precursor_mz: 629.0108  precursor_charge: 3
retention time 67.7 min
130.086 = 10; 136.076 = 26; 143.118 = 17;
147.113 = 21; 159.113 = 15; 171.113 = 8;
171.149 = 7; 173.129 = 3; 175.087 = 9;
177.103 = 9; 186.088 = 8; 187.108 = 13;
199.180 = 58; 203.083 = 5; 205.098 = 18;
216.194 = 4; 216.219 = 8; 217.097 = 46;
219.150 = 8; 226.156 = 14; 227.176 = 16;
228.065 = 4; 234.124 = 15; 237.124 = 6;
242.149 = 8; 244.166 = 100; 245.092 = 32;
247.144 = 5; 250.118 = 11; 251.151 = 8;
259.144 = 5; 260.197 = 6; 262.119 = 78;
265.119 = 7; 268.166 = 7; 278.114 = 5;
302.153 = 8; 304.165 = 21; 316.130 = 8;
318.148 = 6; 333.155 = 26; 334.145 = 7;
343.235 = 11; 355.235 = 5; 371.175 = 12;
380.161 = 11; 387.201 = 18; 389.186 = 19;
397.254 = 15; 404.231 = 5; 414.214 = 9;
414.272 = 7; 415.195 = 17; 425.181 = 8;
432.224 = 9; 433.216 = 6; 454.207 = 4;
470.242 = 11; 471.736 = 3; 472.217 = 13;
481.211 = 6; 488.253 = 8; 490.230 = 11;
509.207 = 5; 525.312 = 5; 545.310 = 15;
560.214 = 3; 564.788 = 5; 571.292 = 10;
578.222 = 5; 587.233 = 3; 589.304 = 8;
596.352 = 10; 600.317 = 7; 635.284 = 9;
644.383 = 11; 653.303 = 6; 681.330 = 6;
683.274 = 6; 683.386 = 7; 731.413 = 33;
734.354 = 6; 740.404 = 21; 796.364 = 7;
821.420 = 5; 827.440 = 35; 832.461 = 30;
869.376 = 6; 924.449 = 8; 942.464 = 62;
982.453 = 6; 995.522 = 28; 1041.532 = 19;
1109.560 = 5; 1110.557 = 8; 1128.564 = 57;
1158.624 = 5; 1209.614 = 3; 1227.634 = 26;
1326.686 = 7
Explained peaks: y1 147.113; y2 260.197; y3 397.254; y4 525.312; y5 596.352; y6 683.386; y7 740.404; y8 827.440; y9 942.464; y9^2 471.736; y10 1041.532; y11 1128.564; y11^2 564.788; y12 1227.634; b2 227.176; b3 355.235; y1-NH3 130.086; y9-H2O 924.449; y11-H2O 1110.557; y12-H2O 1209.614; y16-NH3^2 821.420; a2 199.180; internal-GFV 304.165; internal-QGF 333.155; internal-QGFV 432.224
Leading candidate: LLQGFVVSVDSGSAQHLK, 99%
Molecular formula: C84H137N23O26
Calculated monoisotopic mass: 1884.0105 Da
Error: +0.0 ppm
Share of listed intensity explained: 33%
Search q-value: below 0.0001
Source protein: Replication restart protein PriA (priA, A0AAX1JZV9)
Position in protein: 48-65
Organism: Streptococcus mutans
Order taken from the database: G4-V6
Likely co-fragmented peptide: FNYTSVMAVPK, charge 2, m/z 628.82; its peaks: y2 244.166; b2 262.119; y3 343.235; y4 414.272; b3 425.181; y5 545.310; y6 644.383; y7 731.413; y8 832.461; y9 995.522; y10 1109.560

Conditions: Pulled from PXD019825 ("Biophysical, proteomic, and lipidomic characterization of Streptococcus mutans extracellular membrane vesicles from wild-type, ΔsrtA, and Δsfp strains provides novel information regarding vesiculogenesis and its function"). The sample was sourced from Streptococcus mutans serotype C. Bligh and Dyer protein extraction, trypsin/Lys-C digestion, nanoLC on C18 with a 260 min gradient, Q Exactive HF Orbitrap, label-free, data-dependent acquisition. Sample details: material: cytoplasmic membrane; medium: Terleckyj defined medium; genotype: srtA deletion. The digestion used trypsin. The instrument in this experiment was Q Exactive HF.